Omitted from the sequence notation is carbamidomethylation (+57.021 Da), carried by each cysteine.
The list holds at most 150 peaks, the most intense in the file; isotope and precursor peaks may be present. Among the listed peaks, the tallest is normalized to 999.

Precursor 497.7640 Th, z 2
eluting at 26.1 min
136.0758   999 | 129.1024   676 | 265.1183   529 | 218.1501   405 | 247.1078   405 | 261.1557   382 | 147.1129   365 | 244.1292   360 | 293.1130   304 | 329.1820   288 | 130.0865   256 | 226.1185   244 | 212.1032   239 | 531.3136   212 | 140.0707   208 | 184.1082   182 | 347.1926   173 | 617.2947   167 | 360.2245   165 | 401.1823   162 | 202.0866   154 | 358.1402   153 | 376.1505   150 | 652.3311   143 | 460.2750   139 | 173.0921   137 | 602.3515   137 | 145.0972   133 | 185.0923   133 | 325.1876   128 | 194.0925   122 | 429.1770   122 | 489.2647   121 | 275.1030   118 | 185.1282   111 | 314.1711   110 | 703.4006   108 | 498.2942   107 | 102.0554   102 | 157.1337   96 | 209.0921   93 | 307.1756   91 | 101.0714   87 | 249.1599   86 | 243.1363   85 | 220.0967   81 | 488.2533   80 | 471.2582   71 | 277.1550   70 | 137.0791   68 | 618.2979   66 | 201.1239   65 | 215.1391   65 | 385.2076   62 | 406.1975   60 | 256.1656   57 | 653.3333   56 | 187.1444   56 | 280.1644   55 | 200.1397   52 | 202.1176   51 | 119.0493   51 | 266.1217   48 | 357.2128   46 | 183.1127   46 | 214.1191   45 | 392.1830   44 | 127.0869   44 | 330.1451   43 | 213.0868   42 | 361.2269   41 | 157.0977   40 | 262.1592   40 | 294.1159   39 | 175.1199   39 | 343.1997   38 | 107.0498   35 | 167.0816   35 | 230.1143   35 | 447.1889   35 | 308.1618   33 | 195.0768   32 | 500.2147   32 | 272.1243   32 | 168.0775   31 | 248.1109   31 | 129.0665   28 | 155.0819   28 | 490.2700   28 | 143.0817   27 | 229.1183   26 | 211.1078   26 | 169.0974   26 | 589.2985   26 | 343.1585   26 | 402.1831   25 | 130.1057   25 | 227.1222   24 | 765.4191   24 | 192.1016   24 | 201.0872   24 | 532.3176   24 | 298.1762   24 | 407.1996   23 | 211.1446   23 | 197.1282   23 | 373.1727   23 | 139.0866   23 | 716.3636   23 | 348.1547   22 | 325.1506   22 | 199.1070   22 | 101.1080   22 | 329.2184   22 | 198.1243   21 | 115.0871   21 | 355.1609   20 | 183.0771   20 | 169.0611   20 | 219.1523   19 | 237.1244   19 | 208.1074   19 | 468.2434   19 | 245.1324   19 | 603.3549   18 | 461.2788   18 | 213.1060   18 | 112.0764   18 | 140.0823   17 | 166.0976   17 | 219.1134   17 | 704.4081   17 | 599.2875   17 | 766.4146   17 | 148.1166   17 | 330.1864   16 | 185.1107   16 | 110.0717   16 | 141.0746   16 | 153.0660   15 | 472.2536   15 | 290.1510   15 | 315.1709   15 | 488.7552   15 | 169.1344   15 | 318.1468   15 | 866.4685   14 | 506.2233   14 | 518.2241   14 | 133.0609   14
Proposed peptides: {"QTIYEVNK": "99%"}
Modified residues: none; Theoretical neutral mass: 993.5131 Da; Intensity explained: 39%; Backbone bonds with an ion: 7 of 7; Neutral mass: 993.513 Da; Residues the ladder does not order: none
Assigned peaks: 101.0714 a1, 101.1080 K immonium, 102.0554 E immonium, 129.1024 y1-18, 130.0865 y1-17, 130.1057 y1-18 iso1, 136.0758 Y immonium, 137.0791 Y immonium iso1, 147.1129 y1, 148.1166 y1 iso1, 202.1176 a2, 212.1032 b2-18, 213.0868 b2-17, 213.1060 b2-18 iso1, 230.1143 b2, 244.1292 y2-17, 245.1324 y2-17 iso1, 261.1557 y2, 262.1592 y2 iso1, 325.1876 b3-18, 343.1997 b3, 360.2245 y3, 361.2269 y3 iso1, 392.1830 YEV internal, 406.1975 IYE internal, 407.1996 IYE internal iso1, 471.2582 y4-18, 488.2533 b4-18, 489.2647 y4, 490.2700 y4 iso1, 506.2233 YEVN internal, 617.2947 b5-18, 618.2979 b5-18 iso1, 652.3311 y5, 653.3333 y5 iso1, 716.3636 b6-18, 765.4191 y6, 866.4685 y7

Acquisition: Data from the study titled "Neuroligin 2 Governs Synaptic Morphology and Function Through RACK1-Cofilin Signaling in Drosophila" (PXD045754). This one is from Drosophila melanogaster. Recorded for this sample: extract: affinity pull-down. The proteins underwent trypsin digestion. The instrument in this experiment was Q Exactive; ions were fragmented by HCD.